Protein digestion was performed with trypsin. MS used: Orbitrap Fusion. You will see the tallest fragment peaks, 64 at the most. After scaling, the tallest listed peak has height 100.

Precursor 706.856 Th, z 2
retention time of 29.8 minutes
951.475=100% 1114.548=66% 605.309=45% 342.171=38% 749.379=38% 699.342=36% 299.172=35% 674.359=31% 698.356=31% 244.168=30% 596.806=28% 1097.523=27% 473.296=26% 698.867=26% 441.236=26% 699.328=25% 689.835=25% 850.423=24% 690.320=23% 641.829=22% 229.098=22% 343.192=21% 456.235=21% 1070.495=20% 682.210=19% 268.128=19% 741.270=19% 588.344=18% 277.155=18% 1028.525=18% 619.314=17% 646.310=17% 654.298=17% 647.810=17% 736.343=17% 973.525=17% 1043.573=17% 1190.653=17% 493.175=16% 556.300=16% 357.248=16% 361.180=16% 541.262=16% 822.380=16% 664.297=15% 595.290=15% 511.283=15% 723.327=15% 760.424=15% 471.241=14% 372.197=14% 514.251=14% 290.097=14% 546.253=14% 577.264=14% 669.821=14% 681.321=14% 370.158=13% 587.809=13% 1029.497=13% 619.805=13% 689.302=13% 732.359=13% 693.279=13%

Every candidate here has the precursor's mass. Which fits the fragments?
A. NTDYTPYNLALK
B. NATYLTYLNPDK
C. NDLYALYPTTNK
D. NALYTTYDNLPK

Pick D, NALYTTYDNLPK.

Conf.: 0.99
Identified fragments:
244.168,y_2
299.172,b_3
357.248,y_3
546.253,b_5-NH3
605.309,y_10-H2O²⁺
646.310,b_6-H2O
698.356,prec-NH3²⁺
732.359,y_6-NH3
749.379,y_6
850.423,y_7
951.475,y_8
1097.523,y_9-NH3
1114.548,y_9